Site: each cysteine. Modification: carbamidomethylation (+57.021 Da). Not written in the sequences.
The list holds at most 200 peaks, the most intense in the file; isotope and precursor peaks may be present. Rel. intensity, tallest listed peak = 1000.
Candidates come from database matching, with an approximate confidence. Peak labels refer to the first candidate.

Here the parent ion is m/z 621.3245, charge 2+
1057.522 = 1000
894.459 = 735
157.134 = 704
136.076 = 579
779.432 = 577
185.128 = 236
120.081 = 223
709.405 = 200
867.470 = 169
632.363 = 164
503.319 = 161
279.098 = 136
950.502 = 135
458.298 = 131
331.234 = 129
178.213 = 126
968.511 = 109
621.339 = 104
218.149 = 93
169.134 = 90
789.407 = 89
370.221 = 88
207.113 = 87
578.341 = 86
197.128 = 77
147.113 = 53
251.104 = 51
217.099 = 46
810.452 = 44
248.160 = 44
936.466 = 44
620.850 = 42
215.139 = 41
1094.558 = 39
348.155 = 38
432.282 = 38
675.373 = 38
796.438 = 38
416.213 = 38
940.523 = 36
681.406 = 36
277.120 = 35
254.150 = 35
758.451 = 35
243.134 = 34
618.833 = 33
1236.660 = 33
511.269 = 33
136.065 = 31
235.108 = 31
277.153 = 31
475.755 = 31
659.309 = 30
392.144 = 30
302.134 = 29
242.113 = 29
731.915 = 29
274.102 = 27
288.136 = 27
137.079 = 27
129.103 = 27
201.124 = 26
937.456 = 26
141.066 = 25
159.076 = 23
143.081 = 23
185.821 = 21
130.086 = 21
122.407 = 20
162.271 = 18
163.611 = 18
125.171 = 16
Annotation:
120.081,imm F
129.103,y1-H2O
130.086,y1-NH3
136.076,imm Y
137.079,imm Y isotope
147.113,y1
157.134,a2
185.128,b2
197.128,internal TL-H2O
201.124,y2-NH3
215.139,internal TL
218.149,y2
251.104,internal YD-CO
277.120,internal FE
277.153,internal LY
279.098,internal YD
302.134,internal EAT
331.234,y3
348.155,internal FEA
392.144,internal DFE
432.282,y4
503.319,y5
632.363,y6
779.432,y7
894.459,y8
1057.522,y9
Possible peptides:
1. ALYDFEATLAK (prob. 0.99)
Matched intensity: 68%; Bonds covered: 9 of 10; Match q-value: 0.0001; Neutral mass: 1240.634 Da; Order taken from the database: A1-L2

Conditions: The study covers Spodoptera frugiperda and Trichoplusia ni. Experimental condition: strain: High Five; material: cells; extract: tryptic peptides, high pH reversed-phase prefractionated; method: MaxQuant Andromeda peak list, HCD FTMS. Protein digestion was performed with trypsin. Fragment m/z values are singly charged equivalents where a charge could be assigned, and as recorded otherwise.